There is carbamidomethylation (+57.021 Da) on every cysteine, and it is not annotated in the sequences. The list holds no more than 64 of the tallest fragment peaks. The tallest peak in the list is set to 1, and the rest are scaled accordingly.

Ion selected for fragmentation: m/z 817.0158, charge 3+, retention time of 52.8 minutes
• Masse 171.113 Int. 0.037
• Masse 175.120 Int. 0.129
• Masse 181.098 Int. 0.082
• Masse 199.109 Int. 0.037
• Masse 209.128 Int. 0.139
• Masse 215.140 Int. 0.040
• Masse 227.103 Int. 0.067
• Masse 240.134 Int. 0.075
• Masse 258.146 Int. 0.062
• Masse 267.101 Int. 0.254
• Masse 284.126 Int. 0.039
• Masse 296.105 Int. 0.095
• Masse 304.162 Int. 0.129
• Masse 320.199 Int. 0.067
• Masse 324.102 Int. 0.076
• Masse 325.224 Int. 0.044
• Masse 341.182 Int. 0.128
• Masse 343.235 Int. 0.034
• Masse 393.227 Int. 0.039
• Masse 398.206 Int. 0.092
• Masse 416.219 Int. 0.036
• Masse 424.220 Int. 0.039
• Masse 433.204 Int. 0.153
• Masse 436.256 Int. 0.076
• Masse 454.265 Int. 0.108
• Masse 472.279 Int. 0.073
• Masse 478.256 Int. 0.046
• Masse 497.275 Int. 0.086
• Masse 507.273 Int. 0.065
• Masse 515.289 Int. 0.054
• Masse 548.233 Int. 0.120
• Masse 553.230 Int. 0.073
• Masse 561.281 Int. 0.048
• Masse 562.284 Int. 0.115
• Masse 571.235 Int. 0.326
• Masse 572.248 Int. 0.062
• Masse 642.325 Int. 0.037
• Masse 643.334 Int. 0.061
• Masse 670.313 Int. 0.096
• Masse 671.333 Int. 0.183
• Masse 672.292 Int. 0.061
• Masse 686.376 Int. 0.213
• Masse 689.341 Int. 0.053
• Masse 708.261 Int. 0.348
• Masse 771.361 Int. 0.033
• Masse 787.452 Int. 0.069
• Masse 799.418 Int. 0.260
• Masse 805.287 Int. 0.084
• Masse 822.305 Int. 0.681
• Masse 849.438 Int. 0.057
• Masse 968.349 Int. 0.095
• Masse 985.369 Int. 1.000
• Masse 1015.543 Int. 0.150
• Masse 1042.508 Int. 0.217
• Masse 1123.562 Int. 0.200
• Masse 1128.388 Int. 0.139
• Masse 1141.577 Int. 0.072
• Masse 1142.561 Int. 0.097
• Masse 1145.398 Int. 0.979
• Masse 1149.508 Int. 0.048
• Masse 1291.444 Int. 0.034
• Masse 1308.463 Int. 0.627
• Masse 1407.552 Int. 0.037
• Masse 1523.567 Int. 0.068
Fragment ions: 175.120 (y1 +R), 304.162 (y2 +E), 433.204 (y3 +E), 548.233 (y4 +D), 708.261 (y5 +C), 822.305 (y6 +N), 985.369 (y7 +Y), 1145.398 (y8 +C), 1308.463 (y9 +Y), 171.113 (b2 +LG), 258.146 (b3 +S), 472.279 (b5 +IT), 1042.508 (b11), 1141.577 (b12 +V), 805.287 (y6-NH3), 968.349 (y7-NH3), 1128.388 (y8-NH3), 1291.444 (y9-NH3), 240.134 (b3-H2O), 454.265 (b5-H2O), 1123.562 (b12-H2O), 181.098 (internal-TP-H2O), 199.109 (internal-TP), 215.140 (internal-IT), 227.103 (internal-PE), 284.126 (internal-PEG), 296.105 (internal-YC-CO), 324.102 (internal-YC), 571.235 (internal-PEGTAD)
Candidate peptides:
* LGSITPEGTADVYCYNCDEER, almost certain
Elemental formula: C101H153N27O40S2
Calculated monoisotopic mass: 2448.0210 Da
Explained intensity: 67%

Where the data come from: Organism: Sordaria macrospora. Peptides were produced with trypsin as the protease.